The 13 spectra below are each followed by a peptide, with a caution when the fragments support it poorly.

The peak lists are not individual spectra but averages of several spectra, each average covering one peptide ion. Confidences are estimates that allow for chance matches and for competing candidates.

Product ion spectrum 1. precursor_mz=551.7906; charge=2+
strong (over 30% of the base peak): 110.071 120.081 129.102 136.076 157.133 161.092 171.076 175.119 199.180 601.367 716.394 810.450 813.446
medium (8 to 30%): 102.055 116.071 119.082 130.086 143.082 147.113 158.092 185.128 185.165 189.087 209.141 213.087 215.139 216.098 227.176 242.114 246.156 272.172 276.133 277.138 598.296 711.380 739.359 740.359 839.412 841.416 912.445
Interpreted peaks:
102.06,imm(E)
158.09,y1-17
161.09,a2
171.08,b2-18
175.12,y1
189.09,b2
246.16,y2
601.37,y5
716.39,y6
813.45,y7
839.41,b8-18
Peptide call: TSTPDLELAR - 0.99
Formula: C46H79N13O18 | Matched intensity: 33% | Protein: Isocitrate lyase (aceA, P0A9G6) | Position in protein: 290-299

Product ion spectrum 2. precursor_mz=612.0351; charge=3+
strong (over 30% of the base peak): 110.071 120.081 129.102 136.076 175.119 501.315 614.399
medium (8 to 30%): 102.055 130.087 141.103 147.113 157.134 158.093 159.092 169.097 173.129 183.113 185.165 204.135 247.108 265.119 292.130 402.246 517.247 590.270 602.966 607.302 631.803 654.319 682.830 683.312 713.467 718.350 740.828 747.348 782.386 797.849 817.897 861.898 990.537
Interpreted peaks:
110.07,imm(H)
157.13,a2
158.09,y1-17
175.12,y1
402.25,y3
501.32,y4
614.40,y5
713.47,y6
990.54,b10-18
Peptide call: LASLHQSGITLVLVLNR - 0.90
Formula: C82H144N24O23 | Matched intensity: 28% | Protein: ABC transporter ATP-binding protein ModF (modF, P31060) | Position in protein: 178-194

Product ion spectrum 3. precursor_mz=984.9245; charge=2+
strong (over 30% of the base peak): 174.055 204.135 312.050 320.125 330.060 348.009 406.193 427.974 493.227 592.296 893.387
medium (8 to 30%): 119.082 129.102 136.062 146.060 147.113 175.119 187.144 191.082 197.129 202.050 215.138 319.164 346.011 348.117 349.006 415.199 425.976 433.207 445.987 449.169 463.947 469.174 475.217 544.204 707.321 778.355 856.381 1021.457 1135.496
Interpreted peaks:
129.10,y1-18
147.11,y1
187.14,a2
197.13,b2-18
204.14,y2
215.14,b2
319.16,y3
320.13,internal WE(+31.99)-28
348.12,internal WE(+31.99)
406.19,y4
449.17,internal TWE(+31.99)
475.22,y5-18
493.23,y5
592.30,y6
707.32,y7
778.36,y8
893.39,y9
1021.46,y10
1135.50,y11
Peptide call: ITWE(+31.99)GSQNQDADVSSDGK - 0.99
Formula: C79H121N23O36 | Matched intensity: 54% | Protein: Tol-Pal system protein TolB (tolB, P0A855) | Position in protein: 327-344

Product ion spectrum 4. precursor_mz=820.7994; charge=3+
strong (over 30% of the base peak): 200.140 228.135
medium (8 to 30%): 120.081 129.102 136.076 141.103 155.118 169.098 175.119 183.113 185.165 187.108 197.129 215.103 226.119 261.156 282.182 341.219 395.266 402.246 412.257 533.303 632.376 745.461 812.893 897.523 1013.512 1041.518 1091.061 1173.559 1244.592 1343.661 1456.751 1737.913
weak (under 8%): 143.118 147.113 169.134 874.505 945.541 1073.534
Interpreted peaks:
129.10,y1-18
136.08,imm(Y)
141.10,internal PA-28
147.11,y1
169.10,internal PA
169.13,internal VP-28
197.13,internal VP
200.14,a2
228.14,b2
261.16,y2
282.18,internal PAL
341.22,b3
395.27,internal PALL
412.26,b4
1173.56,y11
1244.59,y12
1343.66,y13
1456.75,y14
1737.91,y17
Peptide call: NILAVIVPALLVAGTANAAEIYNK plus a sodium ion in place of a proton (+21.982 Da), site not determined - 0.90
Protein: Outer membrane porin F (ompF, P02931) | Position in protein: 5-28

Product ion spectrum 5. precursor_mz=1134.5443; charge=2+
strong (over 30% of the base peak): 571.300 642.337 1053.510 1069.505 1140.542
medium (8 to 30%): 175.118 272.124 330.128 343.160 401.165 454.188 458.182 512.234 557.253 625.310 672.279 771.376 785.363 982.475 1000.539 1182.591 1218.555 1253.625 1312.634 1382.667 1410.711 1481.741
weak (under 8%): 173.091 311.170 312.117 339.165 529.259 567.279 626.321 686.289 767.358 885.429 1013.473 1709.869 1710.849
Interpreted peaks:
173.09,a2
175.12,y1
312.12,b3-18
330.13,b3
401.17,b4
458.18,b5
529.26,y4-18
557.25,b6
672.28,b7
767.36,b8-18
785.36,b8
1013.47,b10
Peptide call: AEEAGVDLVEISPNAEPP(+15.99)VC(+57.02)R - 0.35; else AEEAGVDLVEISPNAEP(+15.99)PVC(+57.02)R - 0.30; else AEEAGVDLVEISP(+15.99)NAEPPVC(+57.02)R - 0.20
Localization is not certain.
Protein: Translation initiation factor IF-3 (infC, P0A707) | Position in protein: 46-66

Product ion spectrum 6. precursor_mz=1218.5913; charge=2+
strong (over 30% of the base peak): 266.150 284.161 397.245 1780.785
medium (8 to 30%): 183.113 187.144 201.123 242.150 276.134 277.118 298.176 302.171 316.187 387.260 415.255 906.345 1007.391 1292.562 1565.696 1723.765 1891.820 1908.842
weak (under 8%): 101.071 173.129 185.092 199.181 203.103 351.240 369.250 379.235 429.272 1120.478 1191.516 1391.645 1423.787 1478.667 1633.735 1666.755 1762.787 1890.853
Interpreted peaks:
101.07,imm(Q)
173.13,a2
183.11,b2-18
185.09,internal TT-18
201.12,b2
203.10,internal TT
242.15,internal IQ
276.13,y2-18
277.12,y2-17
284.16,b3-18
298.18,internal TTI-18
302.17,b3
316.19,internal TTI
387.26,a4
397.25,b4-18
415.26,b4
429.27,internal TTII
906.35,y8
1007.39,y9
1120.48,y10
1191.52,y11
1292.56,y12
1478.67,y14
1565.70,y15
1666.76,y16
1723.77,y17
1762.79,y18-18
1780.79,y18
1891.82,y19-17
1908.84,y19
Peptide call: VTTIIQGGTSSVTALTGSTEESQF + a sodium ion in place of a proton (+21.982 Da) (site open) - 0.99
Protein: Isocitrate lyase (aceA, P0A9G6) | Position in protein: 411-434

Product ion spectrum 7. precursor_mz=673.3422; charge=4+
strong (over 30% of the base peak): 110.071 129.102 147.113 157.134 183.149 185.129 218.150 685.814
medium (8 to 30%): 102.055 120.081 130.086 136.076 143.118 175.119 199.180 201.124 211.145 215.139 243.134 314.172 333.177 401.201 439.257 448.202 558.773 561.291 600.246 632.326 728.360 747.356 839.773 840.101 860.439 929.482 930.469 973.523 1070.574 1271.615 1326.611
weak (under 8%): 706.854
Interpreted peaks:
110.07,imm(H)
129.10,y1-18
130.09,y1-17
136.08,imm(Y)
147.11,y1
157.13,a2
183.15,internal PL-28
185.13,b2
201.12,y2-17
211.15,internal PL
218.15,y2
333.18,y3
439.26,internal PLID
448.20,y4
561.29,y5
632.33,y6
747.36,y7
860.44,y8
973.52,y9
1070.57,y10
Peptide call: AIELLGTMQGGYNIHPLIDALDDAK plus a sodium ion in place of a proton (+21.982 Da), site not determined - 0.90
Protein: Aconitate hydratase B (acnB, P36683) | Position in protein: 86-110

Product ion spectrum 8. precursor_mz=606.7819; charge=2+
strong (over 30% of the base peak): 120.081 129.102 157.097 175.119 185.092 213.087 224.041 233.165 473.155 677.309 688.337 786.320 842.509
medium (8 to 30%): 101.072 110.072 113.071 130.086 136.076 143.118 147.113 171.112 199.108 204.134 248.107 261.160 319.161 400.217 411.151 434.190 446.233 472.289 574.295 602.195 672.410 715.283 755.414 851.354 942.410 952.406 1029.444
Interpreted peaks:
120.08,imm(F)
129.10,y1-18
130.09,y1-17
147.11,y1
204.13,y2
233.17,a2
261.16,b2
319.16,y3
434.19,y4
677.31,y7
851.35,y8
952.41,y9
Peptide call: FLTC(+71.04)GSVDDGK - 0.99
Formula: C51H81N13O19S | Matched intensity: 35% | Protein: Sulfate adenylyltransferase subunit 1 (cysN, P23845) | Position in protein: 30-40

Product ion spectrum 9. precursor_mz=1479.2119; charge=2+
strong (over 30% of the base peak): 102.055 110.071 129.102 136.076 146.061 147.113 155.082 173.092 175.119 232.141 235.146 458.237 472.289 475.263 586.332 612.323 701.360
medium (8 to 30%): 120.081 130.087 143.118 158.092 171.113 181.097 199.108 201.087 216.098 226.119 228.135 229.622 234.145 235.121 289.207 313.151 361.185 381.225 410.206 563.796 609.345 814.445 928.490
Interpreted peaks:
102.06,imm(E)
110.07,imm(H)
158.09,y1-17
175.12,y1
232.14,y2
313.15,internal PTN
361.19,y3
410.21,internal PPTN
458.24,y4
586.33,y5
701.36,y6
814.45,y7
928.49,y8
Peptide call: SSLCALSM(+15.99)TIMTAHAAEPPTNLDKPEGR - 0.45; else SSLCALSMTIM(+15.99)TAHAAEPPTNLDKPEGR - 0.40
Localization is not certain.
Protein: Bifunctional polyhydroxybutyrate synthase / ABC transporter periplasmic binding protein (ydcS, P76108) | Position in protein: 8-35

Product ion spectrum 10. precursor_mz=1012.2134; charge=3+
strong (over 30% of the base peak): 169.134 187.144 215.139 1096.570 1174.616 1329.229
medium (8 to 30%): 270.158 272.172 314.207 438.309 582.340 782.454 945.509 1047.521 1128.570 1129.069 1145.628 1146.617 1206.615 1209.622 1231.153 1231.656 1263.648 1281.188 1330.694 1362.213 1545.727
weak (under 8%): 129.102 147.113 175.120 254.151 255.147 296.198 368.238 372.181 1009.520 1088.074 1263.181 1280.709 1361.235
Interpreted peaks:
175.12,y1
187.14,a2
215.14,b2
254.15,internal GVP
255.15,y2-17
272.17,y2
296.20,b3-18
314.21,b3
582.34,y5-64
782.45,y7-64
945.51,y8-64
1009.52,y8
1096.57,y21-64^2
1128.57,y21^2
1129.07,y21^2 13C
1145.63,y10-64
1146.62,y10-64 13C
1174.62,y23-64^2
1206.62,y23^2
1209.62,y10
Peptide call: TLVPVLGVPVQSAALSGVDSLYSIVQM(+15.99)PR and a sodium ion in place of a proton (+21.982 Da), position not fixed by the fragments - 0.90
Protein: N5-carboxyaminoimidazole ribonucleotide mutase (purE, P0AG18) | Position in protein: 84-112

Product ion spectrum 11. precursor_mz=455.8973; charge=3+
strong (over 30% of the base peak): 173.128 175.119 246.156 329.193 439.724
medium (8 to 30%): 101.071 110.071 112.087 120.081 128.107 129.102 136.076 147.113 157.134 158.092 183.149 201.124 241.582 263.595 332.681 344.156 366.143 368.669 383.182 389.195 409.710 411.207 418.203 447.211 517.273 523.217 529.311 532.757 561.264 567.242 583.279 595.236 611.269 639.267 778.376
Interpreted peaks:
112.09,imm(R-17)
158.09,y1-17
173.13,a2
175.12,y1
201.12,b2
246.16,y2
344.16,y3-17
389.20,y11^3
418.20,y4
517.27,y5
532.76,y10^2
583.28,y11^2
639.27,b6
Peptide call: TVTADIPIVGDAR and a potassium ion in place of a proton (+37.956 Da), position not fixed by the fragments - 0.99
Protein: Acetolactate synthase isozyme 3 large subunit (ilvI, P00893) | Position in protein: 313-325

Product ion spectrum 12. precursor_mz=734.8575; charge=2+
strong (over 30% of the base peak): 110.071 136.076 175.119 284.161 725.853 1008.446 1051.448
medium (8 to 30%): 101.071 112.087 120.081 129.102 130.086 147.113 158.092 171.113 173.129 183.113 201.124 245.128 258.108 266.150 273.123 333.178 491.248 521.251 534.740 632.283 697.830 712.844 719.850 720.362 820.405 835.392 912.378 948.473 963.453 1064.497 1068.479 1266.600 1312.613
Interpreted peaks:
101.07,imm(Q)
112.09,imm(R-17)
158.09,y1-17
171.11,internal AV
173.13,a2
175.12,y1
183.11,b2-18
201.12,b2
245.13,y2-17
284.16,b3-18
521.25,y4
534.74,y9^2
632.28,y5-18
720.36,b7
725.85,p-18^2
820.41,y7
948.47,b9
1051.45,y9-17
1068.48,y9
Peptide call: ISTVPEAVEMQSR and a sodium ion in place of a proton (+21.982 Da), position not fixed by the fragments - 0.99
Protein: 2-oxoglutarate dehydrogenase E1 component (sucA, P0AFG3) | Position in protein: 561-573

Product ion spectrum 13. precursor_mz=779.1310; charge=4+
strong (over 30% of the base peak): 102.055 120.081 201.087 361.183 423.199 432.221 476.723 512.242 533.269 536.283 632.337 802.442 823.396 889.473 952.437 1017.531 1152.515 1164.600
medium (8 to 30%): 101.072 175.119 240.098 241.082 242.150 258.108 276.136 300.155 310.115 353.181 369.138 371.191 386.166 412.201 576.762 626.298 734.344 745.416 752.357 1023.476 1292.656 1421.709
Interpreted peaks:
101.07,imm(Q)
102.06,imm(E)
120.08,imm(F)
175.12,y1
201.09,internal EA
240.10,internal QE-18
242.15,internal IQ
258.11,internal QE
276.14,internal QF
300.16,internal AEV
310.12,b2
353.18,internal EIQ-18
361.18,y3
371.19,internal EIQ
386.17,internal QEQ
412.20,b7^2
423.20,b3
432.22,y4
476.72,b8^2
512.24,b9^2
533.27,y5
536.28,b4
576.76,b10^2
626.30,b11^2
632.34,y6
734.34,b6-18
745.42,y7
752.36,b6
802.44,y8
823.40,b7
889.47,y9
952.44,b8
1017.53,y10
1023.48,b9
1152.52,b10
1164.60,y11
1292.66,y12
1421.71,y13
Peptide call: (+43.01)-HEIISEAEAEVAEIQEQFQSGLVTAGER - 0.99
Formula: C132H209N37O50 | Matched intensity: 98% | Protein: DNA-directed RNA polymerase subunit beta' (rpoC, P0A8T7) | Position in protein: 651-678

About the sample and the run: Organism(s): Escherichia coli. Peptide fragmentation: HCD.